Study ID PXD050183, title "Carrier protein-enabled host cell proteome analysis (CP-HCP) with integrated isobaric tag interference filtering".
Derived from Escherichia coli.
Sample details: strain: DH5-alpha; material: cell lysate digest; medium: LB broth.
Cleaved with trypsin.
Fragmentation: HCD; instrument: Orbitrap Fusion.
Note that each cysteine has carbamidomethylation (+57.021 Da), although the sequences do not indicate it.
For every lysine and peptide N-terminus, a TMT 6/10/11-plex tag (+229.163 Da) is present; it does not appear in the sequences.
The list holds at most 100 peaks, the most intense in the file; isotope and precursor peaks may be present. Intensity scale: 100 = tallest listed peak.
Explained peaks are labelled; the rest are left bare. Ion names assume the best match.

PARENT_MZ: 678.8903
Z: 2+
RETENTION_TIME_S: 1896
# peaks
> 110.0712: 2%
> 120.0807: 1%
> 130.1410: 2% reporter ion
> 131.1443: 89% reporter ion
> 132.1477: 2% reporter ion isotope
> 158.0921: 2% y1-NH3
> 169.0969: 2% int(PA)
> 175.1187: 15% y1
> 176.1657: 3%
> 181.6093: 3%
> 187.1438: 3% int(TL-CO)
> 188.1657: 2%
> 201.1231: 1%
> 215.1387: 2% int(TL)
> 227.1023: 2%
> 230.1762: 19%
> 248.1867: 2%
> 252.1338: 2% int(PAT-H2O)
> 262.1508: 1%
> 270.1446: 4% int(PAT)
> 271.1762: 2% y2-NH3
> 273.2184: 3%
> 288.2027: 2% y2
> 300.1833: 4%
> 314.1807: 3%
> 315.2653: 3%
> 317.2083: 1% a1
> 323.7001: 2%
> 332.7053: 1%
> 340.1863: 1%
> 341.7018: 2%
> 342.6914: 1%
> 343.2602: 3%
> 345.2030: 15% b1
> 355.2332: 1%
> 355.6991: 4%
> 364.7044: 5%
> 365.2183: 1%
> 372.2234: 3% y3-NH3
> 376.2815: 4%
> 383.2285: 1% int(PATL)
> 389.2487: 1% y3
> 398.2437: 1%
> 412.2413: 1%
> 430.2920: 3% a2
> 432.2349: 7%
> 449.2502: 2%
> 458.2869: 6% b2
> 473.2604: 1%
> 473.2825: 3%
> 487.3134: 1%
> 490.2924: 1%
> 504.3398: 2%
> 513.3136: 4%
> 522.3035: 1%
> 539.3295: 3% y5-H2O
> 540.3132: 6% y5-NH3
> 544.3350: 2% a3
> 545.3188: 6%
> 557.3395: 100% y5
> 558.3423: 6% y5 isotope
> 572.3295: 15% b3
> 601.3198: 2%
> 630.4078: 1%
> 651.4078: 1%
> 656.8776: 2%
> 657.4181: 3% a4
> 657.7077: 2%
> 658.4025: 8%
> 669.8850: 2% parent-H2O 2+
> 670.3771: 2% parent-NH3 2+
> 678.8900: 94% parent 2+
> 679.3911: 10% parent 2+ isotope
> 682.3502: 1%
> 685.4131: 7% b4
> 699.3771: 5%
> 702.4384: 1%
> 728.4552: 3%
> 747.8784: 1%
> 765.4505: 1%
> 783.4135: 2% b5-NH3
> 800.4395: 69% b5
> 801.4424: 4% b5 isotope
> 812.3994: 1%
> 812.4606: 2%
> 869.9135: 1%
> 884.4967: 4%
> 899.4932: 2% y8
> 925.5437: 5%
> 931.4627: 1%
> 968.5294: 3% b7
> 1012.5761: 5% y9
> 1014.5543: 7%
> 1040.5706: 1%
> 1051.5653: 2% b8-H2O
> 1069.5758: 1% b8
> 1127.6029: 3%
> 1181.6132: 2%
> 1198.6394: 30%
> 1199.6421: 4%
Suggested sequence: DLNIDPATLR 99%
Modifications: only the fixed ones | Elemental formula: C56[13C]4H102N15[15N]O19 | Monoisotopic mass: 1355.7612 Da | Mass error: +3.6 ppm | Cleavages seen: 8 of 9 | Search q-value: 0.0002 | Protein match: Alpha-galactosidase (melA, P06720) | Species: Escherichia coli